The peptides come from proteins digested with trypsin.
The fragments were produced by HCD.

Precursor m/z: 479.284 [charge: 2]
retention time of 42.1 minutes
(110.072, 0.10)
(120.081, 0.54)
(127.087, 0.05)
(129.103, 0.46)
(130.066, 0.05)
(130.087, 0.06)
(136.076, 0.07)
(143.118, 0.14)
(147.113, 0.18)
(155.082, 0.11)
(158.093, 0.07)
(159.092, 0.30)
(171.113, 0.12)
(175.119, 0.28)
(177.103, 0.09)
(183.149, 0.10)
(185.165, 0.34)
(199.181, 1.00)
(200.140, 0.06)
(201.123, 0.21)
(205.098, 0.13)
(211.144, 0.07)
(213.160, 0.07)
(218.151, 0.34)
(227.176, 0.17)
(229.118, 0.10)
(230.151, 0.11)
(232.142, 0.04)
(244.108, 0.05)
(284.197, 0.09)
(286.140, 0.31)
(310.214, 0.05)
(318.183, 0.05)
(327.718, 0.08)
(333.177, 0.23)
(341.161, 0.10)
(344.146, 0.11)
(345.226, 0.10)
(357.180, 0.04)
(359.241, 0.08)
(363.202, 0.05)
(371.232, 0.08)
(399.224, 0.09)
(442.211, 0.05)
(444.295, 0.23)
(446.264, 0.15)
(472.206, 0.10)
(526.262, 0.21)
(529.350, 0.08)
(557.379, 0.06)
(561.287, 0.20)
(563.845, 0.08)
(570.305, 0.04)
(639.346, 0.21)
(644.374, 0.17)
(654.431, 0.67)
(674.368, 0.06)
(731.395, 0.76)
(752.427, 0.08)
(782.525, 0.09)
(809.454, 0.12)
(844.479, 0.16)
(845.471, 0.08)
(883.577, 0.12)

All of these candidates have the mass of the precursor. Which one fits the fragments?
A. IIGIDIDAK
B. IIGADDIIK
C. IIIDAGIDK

A, that is, IIGIDIDAK. The matched b and y ions number 10 for A, 6 for B and 4 for C.

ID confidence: very high, 99%
Peak annotations: {"y1-H2O": 129.10, "y1-NH3": 130.09, "y1": 147.11, "a2": 199.18, "y2-H2O": 200.14, "y2-NH3": 201.12, "y2": 218.15, "b2": 227.18, "b3": 284.20, "GID internal": 286.14, "y3": 333.18, "DID internal": 344.15, "IGID internal": 399.22, "y4": 446.26, "y5": 561.29, "y6": 674.37, "y7": 731.40, "y8": 844.48}